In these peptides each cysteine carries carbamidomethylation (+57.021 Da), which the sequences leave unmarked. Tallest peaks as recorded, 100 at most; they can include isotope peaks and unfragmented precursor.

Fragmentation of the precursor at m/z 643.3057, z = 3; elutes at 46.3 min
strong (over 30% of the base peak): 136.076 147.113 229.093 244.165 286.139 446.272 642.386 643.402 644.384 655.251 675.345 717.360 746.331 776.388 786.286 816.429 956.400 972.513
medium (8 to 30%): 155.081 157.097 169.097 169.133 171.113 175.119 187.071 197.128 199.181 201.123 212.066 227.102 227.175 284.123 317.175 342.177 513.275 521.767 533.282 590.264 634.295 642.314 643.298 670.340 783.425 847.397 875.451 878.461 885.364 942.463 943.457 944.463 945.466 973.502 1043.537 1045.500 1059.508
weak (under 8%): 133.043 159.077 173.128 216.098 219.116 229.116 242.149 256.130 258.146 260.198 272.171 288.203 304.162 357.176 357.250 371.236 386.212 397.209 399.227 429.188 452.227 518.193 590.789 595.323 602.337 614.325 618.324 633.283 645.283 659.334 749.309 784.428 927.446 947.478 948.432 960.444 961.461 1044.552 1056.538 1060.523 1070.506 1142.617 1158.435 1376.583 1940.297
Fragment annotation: 175.12 (y1), 288.20 (y2), 446.27 (y4), 618.32 (y6), 675.35 (y7), 776.39 (y8), 875.45 (y9), 972.51 (y10), 1043.54 (y11), 1142.62 (y12), 518.19 (b5), 655.25 (b6), 786.29 (b7), 885.36 (b8), 956.40 (b9), 513.28 (y11-H2O²⁺), 157.10 (a2), 216.10 (TGG internal), 258.15 (VTG internal)
Possible sequences:
1) PSSMDHMVAPVTGGDTGIR - 99%
Mods: none
Cleavages seen: 12 of 18

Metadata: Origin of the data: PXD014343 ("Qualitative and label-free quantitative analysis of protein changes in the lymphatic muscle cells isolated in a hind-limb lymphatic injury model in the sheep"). In terms of species, the sample is from Ovis aries. In a sheep model of lymphatic injury, one of two parallel hind-limb lymphatic collecting vessels was ligated while the contralateral limb served as internal control. Lymphatic muscle cells were grown out from remodeled and control vessels, pooled by leg of origin across three sheep, and compared by label-free bottom-up proteomics to assess mitochondrial dysfunction and oxidative stress. Sample conditions: material: primary lymphatic muscle cells (cultured); medium: DMEM high glucose with 10% fetal bovine serum; pooling: cells pooled from three sheep by leg of origin. Proteins were digested with trypsin. Note that the instrument was Q Exactive.